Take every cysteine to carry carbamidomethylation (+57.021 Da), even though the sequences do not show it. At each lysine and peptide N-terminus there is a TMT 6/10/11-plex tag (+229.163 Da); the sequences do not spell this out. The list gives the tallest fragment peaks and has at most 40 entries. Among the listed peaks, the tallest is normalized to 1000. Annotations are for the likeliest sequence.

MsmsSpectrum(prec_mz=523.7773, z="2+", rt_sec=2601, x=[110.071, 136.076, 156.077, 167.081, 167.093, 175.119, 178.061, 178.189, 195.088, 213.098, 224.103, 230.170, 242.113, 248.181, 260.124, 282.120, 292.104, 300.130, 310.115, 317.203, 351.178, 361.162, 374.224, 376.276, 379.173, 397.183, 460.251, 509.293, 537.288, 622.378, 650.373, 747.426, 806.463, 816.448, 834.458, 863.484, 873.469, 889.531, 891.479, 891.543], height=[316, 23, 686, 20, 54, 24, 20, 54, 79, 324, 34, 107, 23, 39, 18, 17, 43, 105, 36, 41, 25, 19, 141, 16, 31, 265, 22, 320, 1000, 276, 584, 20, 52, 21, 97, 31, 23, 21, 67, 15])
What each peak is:
- y1 +H, 156.077
- y2 +G, 213.098
- y3 +S, 300.130
- y4 +P, 397.183
- b1 +S, 317.203
- b2 +G, 374.224
- b3 +Y, 537.288
- b4 +I, 650.373
- b5 +P, 747.426
- b6 +S, 834.458
- b7 +G, 891.479
- y2-H2O, 195.088
- y3-H2O, 282.120
- y4-H2O, 379.173
- b6-H2O, 816.448
- b7-H2O, 873.469
- a3, 509.293
- a4, 622.378
- a6, 806.463
- a7, 863.484
- int(PSG-H2O), 224.103
- int(PSG), 242.113
- Imm-H, 110.071
- Imm-Y, 136.076
- cleaved tag, 230.170
Rank 1: SGYIPSGH [99%]
Mods: only the fixed ones; Elemental formula: C44[13C]4H72N11[15N]O14; Theoretical neutral mass: 1045.5395 Da; Bonds covered: 7 of 7; From protein: Tensin-1 (TNS1, Q9HBL0); Organism: Homo sapiens

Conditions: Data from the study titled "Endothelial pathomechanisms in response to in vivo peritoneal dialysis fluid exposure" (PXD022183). Organism of origin: Homo sapiens. Proteins were cut into peptides with trypsin. MS2 spectra: HCD, acquired on Q Exactive.